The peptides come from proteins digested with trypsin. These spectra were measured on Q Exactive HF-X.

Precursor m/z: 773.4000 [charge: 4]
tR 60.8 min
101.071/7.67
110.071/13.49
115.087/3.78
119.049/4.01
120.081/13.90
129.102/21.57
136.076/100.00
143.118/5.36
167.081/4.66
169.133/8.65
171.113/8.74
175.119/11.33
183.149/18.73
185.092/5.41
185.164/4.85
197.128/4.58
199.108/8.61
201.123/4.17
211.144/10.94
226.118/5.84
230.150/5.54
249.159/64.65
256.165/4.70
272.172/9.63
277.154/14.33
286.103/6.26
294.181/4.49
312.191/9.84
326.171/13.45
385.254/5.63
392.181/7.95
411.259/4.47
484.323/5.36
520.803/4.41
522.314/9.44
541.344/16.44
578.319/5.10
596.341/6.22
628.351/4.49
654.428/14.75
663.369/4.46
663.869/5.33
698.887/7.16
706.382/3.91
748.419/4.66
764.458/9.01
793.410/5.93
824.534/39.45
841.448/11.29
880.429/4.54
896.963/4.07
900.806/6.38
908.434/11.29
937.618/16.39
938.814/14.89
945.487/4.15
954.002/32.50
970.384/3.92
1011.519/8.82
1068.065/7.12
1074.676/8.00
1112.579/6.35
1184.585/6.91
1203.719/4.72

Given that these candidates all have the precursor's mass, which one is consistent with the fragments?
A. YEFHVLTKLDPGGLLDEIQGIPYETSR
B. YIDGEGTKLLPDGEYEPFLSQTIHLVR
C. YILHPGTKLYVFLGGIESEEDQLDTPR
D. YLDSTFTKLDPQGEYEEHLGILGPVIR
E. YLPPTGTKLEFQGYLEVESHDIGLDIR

Option D. Matches (b and y ions) = 1 for A, 4 for B, 4 for C, 17 for D and 3 for E.

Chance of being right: 99%
Annotated peaks:
imm. Y	136.08
a2+	249.16
y8+	824.53
y17++	954.00
y5+	541.34
y9+	937.62
y25+++	938.81
y6+	654.43
b2+	277.15
imm. F	120.08
imm. H	110.07
internal-LDP	326.17
y1+	175.12
y15++	841.45
y18++	1011.52
internal-LG	171.11
internal-PV-CO	169.13
y10+	1074.68
b3+	392.18
imm. Q	101.07
y19++	1068.07
b10+	1184.59
internal-PQ	226.12
internal-TK	230.15
y4+	484.32
internal-LG-CO	143.12
y11+	1203.72
y13++	748.42
internal-PV	197.13
y17-NH3++	945.49
y16-NH3++	896.96